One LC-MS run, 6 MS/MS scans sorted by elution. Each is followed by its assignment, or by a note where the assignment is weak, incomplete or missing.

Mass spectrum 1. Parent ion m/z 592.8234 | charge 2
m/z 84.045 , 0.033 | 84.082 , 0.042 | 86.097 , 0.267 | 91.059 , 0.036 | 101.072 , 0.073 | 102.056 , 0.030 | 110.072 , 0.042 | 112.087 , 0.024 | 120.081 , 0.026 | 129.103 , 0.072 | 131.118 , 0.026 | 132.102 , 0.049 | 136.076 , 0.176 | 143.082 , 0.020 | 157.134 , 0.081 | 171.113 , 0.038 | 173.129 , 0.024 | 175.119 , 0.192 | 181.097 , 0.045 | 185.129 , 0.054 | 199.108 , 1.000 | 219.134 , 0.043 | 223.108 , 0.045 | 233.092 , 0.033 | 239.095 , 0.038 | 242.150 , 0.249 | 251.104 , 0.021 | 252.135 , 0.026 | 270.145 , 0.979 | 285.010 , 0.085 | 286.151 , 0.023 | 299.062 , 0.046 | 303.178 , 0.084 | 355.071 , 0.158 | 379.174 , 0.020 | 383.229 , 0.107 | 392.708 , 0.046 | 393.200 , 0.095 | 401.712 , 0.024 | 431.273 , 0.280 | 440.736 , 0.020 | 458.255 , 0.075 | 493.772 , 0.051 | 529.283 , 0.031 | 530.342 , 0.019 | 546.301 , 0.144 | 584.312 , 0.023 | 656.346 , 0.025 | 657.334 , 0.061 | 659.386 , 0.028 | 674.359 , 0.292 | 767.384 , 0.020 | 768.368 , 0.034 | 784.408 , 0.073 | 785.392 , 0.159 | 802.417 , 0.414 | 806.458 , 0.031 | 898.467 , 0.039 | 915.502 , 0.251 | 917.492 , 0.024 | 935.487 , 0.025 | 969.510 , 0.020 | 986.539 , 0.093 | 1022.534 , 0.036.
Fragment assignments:
175.119  y1 +R
303.178  y2 +Q
431.273  y3 +K
546.301  y4 +D
674.359  y5 +Q
802.417  y6 +Q
401.712  y6^2+
915.502  y7 +L
458.255  y7^2+
986.539  y8 +A
493.772  y8^2+
199.108  b2 +(+27.99)-VA
270.145  b3 +A
383.229  b4 +L
286.151  y2-NH3
656.346  y5-H2O
657.334  y5-NH3
784.408  y6-H2O
785.392  y6-NH3
392.708  y6-H2O^2+
393.200  y6-NH3^2+
898.467  y7-NH3
969.510  y8-NH3
181.097  b2-H2O
252.135  b3-H2O
171.113  a2
242.150  a3
584.312  p-NH3^2+
143.082  int. AA
157.134  int. AL-CO
185.129  int. AL
84.045  Imm-Q-NH3
84.082  Imm-K-NH3
86.097  Imm-L/I
101.072  Imm-Q
112.087  Imm-R-NH3
Proposed peptide: (+27.99)-VAALQQDKQR
Estimated probability: 0.85
Monoisotopic mass: 1183.6309 Da
Cleavages seen: 8 of 9
Protein match: OmpA-like domain-containing protein (NITMOv2_2507, A0A0K2GD97)
Protein's organism: Nitrospira moscoviensis
Measured neutral mass: 1183.632 Da

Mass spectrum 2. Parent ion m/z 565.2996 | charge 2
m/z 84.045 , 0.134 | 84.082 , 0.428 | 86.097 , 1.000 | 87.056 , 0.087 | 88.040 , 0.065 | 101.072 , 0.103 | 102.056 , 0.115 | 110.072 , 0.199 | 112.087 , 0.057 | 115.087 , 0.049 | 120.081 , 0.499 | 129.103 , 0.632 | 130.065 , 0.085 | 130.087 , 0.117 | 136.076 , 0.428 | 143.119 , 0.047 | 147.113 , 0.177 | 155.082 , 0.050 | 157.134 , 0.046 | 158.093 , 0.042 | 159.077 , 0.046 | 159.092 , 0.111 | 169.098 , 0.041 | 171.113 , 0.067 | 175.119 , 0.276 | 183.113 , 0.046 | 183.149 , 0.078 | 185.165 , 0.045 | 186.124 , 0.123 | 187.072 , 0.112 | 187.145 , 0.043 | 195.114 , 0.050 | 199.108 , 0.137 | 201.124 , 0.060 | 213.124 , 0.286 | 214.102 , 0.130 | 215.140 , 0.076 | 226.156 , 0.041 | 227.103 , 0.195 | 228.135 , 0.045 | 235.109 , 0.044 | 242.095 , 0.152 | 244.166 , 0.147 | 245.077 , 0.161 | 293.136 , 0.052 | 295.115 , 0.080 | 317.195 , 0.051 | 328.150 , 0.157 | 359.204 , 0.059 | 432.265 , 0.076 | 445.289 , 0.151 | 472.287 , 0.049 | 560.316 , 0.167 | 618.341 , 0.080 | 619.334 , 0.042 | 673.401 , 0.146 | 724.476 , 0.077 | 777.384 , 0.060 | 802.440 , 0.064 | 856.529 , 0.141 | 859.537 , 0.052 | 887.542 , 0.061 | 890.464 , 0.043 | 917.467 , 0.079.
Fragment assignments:
147.113  y1 +K
445.289  y4 +AAR
560.316  y5 +D
673.401  y6 +L
802.440  y7 +E
917.467  y8 +D
213.124  b2 +(+27.99)-LA
328.150  b3 +D
129.103  y1-H2O
130.087  y1-NH3
195.114  b2-H2O
84.045  Imm-E-H2O
84.082  Imm-K-NH3
86.097  Imm-L/I
88.040  Imm-D
102.056  Imm-E
112.087  Imm-R-NH3
Proposed peptide: (+27.99)-LADELDAARK
Estimated probability: 0.85
Monoisotopic mass: 1128.5775 Da
Cleavages seen: 6 of 9
Protein match: Putative Outer membrane protein, OmpA/MotB family (NITMOv2_0198, A0A0K2G6R5)
Protein's organism: Nitrospira moscoviensis
Measured neutral mass: 1128.585 Da

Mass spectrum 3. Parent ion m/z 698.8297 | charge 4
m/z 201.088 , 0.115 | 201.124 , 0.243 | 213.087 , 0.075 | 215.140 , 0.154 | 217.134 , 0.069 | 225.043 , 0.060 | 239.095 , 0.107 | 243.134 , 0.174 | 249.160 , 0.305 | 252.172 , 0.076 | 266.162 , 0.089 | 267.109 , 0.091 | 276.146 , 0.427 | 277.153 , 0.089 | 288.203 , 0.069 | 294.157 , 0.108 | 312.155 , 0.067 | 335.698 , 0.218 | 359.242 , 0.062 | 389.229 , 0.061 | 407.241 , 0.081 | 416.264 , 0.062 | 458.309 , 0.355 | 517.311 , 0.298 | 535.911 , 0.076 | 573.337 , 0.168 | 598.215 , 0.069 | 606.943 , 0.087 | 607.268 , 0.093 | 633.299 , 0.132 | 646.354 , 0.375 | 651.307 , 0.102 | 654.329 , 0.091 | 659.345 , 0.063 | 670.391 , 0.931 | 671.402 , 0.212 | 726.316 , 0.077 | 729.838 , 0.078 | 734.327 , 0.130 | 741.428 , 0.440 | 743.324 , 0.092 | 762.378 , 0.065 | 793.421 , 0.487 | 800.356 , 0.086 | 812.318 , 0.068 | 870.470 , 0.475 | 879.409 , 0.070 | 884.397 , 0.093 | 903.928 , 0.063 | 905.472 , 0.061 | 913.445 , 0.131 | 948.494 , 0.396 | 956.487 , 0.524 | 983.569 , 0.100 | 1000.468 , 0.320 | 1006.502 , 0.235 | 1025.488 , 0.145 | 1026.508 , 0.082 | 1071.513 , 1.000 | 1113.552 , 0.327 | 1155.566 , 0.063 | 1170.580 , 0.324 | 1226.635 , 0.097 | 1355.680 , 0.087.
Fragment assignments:
288.203  y2 +LR
416.264  y3 +Q
517.311  y4 +T
646.354  y5 +E
793.421  y6 +F
956.487  y7 +Y
1071.513  y8 +D
1170.580  y9 +V
654.329  y10^2+ +H
884.397  y14^2+
294.157  b2 +(+27.99)-HK
407.241  b3 +L
651.307  b5 +ED
276.146  b2-H2O
389.229  b3-H2O
633.299  b5-H2O
879.409  b7-H2O
734.327  b12-H2O^2+
266.162  a2
Proposed peptide: (+27.99)-HKLEDM(+15.99)VKDSEEHVDYFETQLR
Estimated probability: 0.85
Monoisotopic mass: 2791.2759 Da
Cleavages seen: 13 of 21
Protein match: Bacterioferritin (bfrA, A0A0K2G9N6)
Protein's organism: Nitrospira moscoviensis
Measured neutral mass: 2791.290 Da

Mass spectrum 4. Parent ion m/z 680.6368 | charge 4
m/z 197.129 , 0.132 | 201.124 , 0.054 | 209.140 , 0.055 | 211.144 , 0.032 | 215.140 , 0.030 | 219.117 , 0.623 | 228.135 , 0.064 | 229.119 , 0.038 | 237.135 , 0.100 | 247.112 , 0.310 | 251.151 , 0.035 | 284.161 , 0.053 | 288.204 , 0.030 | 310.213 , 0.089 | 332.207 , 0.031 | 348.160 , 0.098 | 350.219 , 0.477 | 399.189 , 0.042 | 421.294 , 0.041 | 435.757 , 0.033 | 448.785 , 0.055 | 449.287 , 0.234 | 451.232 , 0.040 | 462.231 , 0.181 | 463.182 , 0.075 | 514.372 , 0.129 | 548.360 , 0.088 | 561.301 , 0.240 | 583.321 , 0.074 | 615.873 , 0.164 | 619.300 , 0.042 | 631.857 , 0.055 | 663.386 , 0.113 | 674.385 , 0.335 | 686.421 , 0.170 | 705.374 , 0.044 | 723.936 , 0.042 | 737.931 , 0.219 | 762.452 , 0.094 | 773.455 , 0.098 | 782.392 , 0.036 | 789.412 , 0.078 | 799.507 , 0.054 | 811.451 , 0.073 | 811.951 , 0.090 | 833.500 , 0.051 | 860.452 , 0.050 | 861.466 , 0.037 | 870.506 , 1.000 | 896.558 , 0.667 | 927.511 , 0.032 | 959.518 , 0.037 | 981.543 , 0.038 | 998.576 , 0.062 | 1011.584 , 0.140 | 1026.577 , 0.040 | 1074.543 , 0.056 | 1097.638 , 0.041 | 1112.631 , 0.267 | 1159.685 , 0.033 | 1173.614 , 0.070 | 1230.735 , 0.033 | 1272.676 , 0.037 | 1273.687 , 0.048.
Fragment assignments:
462.231  y4
561.301  y5 +V
674.385  y6 +I
773.455  y7 +V
870.506  y8 +P
435.757  y8^2+
998.576  y9 +Q
1097.638  y10 +V
350.219  b3 +VLH
449.287  b4 +V
548.360  b5 +V
663.386  b6 +D
762.452  b7 +V
833.500  b8 +A
1230.735  b12
615.873  b12^2+
737.931  b14^2+ +PF
811.451  b15^2+ +M(+15.99)
981.543  y9-NH3
332.207  b3-H2O
421.294  a4
197.129  int. PV
209.140  int. HV-CO
219.117  int. M(+15.99)V-CO
228.135  int. VQ
237.135  int. HV
247.112  int. M(+15.99)V
251.151  int. LH
310.213  int. PVI
451.232  int. HVVD
811.951  b15^2+ M+1
Proposed peptide: VLHVVDVAGLRAPFM(+15.99)VQPVIVGTER via the M+1 peak
Estimated probability: 0.99
Monoisotopic mass: 2717.5051 Da
Cleavages seen: 15 of 24
Protein match: Putative Universal stress protein UspA (NITMOv2_3819, A0A0K2GH77)
Protein's organism: Nitrospira moscoviensis
Measured neutral mass: 2718.518 Da (M+1 peak)

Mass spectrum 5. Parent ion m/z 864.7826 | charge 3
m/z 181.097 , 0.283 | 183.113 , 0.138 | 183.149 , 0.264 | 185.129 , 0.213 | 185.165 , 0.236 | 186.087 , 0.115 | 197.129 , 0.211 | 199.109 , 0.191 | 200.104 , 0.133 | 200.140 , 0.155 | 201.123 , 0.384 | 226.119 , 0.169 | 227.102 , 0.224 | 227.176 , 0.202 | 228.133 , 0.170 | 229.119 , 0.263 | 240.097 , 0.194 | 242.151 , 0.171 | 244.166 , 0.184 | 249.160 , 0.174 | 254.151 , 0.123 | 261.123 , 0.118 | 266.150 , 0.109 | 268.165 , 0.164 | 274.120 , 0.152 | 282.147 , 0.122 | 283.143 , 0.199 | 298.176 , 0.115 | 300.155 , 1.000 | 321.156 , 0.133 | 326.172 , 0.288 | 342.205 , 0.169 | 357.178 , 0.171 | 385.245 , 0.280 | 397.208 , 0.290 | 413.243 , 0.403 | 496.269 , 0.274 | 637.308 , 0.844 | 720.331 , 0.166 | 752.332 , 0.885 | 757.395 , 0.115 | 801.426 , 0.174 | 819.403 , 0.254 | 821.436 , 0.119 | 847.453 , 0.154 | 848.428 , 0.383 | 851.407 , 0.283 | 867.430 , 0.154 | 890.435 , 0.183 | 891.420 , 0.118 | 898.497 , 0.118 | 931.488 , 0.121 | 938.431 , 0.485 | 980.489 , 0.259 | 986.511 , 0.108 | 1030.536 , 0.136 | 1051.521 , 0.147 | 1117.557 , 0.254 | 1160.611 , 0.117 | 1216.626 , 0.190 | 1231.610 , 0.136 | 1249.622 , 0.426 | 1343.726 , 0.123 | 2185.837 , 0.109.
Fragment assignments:
637.308  y5
752.332  y6 +N(+0.98)
851.407  y7 +V
938.431  y8 +S
1051.521  y9 +L
1249.622  y11 +PT
185.129  b2 +LA
300.155  b3 +D
413.243  b4 +I
1343.726  b12
1231.610  y11-H2O
282.147  b3-H2O
385.245  a4
342.205  int. DIL
357.178  int. VEQ
Proposed peptide: LADILVEQAKFDPTLSVN(+0.98)GQYNR
Estimated probability: 0.90
Monoisotopic mass: 2591.3231 Da
Cleavages seen: 9 of 22
Protein match: Putative Outer membrane efflux protein (NITMOv2_3577, A0A0K2GGL0)
Protein's organism: Nitrospira moscoviensis
Measured neutral mass: 2591.326 Da

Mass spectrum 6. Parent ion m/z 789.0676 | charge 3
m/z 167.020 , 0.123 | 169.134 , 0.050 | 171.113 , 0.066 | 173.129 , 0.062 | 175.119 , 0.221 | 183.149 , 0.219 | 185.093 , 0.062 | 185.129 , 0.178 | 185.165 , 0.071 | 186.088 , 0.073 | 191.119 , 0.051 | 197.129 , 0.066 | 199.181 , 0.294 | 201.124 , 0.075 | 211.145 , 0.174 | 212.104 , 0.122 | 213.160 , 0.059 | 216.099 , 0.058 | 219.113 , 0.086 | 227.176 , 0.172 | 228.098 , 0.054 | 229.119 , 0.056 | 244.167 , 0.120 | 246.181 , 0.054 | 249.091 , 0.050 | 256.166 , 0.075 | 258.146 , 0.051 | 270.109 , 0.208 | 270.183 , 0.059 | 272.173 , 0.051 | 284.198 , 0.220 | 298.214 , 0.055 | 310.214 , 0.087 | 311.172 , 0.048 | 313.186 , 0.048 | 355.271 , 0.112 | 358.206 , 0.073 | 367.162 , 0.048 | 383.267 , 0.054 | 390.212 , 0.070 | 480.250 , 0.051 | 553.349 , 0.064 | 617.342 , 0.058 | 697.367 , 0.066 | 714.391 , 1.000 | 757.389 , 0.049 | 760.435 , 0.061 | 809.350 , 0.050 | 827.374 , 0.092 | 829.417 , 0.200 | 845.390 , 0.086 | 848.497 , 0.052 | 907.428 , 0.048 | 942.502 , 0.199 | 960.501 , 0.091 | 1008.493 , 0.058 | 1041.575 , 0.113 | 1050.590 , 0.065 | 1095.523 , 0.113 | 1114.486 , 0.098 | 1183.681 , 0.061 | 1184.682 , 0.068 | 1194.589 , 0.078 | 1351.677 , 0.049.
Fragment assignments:
175.119  y1 +R
390.212  y3 +TN
617.342  y5 +NI
714.391  y6 +P
829.417  y7 +D
942.502  y8 +L
1041.575  y9 +V
845.390  b10
1114.486  b13 +PGD
697.367  y6-NH3
228.098  b3-H2O
827.374  b10-H2O
186.088  int. GAG
258.146  int. SLG
270.109  int. PGD
310.214  int. PIV
367.162  int. PGDP
480.250  int. PGDPI
Proposed peptide: SASLGD(-18.01)GAGFPGDPIVLDPNITNR
Estimated probability: 0.30
Measured neutral mass: 2364.181 Da

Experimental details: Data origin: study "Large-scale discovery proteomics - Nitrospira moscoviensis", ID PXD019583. This sample is of Nitrospira moscoviensis origin. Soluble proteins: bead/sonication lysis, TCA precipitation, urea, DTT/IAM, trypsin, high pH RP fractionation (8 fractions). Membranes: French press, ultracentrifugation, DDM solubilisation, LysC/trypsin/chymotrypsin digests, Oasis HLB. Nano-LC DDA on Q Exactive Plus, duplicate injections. Conditions of this sample: strain: M-1; genome: NZ_CP011801.1; material: cells; medium: NOB mineral salts medium with nitrite; setting: membrane bioreactor, steady state; extract: membrane protein fraction (DDM solubilised). Proteins were proteolysed with trypsin.